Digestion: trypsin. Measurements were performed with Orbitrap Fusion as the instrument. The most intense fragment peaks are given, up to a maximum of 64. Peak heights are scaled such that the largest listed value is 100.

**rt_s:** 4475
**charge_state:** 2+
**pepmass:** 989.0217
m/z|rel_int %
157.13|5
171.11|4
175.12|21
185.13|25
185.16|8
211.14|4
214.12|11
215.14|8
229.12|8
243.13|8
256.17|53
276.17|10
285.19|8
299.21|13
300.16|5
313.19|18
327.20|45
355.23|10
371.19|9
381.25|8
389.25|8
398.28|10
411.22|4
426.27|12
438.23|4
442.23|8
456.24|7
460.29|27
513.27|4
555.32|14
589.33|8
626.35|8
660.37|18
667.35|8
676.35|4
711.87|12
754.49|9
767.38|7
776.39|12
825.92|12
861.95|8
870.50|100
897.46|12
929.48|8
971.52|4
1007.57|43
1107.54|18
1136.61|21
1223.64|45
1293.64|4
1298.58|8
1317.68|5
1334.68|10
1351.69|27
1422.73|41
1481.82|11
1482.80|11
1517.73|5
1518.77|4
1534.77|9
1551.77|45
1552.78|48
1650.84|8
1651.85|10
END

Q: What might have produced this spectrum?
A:
- LAAAVEAQSEHPIAEAITR	confident

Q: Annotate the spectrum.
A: 870.50 [y8+] | 256.17 [b3+] | 1552.78 [y14+ iso1] | 1223.64 [y11+] | 1551.77 [y14+] | 327.20 [b4+] | 1007.57 [y9+] | 1422.73 [y13+] | 1351.69 [y12+] | 460.29 [y4+] | 185.13 [b2+] | 1136.61 [y10+] | 175.12 [y1+] | 313.19 [int. AAAV] | 1107.54 [b11+] | 660.37 [y6+] | 555.32 [b6+] | 299.21 [a4+] | 426.27 [b5+] | 776.39 [y14++] | 711.87 [y13++] | 825.92 [y15++] | 214.12 [int. AAA] | 1334.68 [y12-NH3+] | 1651.85 [y15+ iso1] | 398.28 [a5+] | 276.17 [y2+] | 371.19 [int. AAVE] | 626.35 [b7+] | 1650.84 [y15+] | 215.14 [int. IT] | 589.33 [y5+] | 229.12 [int. VE] | 667.35 [y12-H2O++] | 389.25 [y3+] | 767.38 [y14-H2O++] | 300.16 [int. AVE] | 157.13 [a2+] | 1317.68 [b13+] | 676.35 [y12++] | 411.22 [int. PIAE] | 171.11 [int. AV] | 211.14 [int. PI]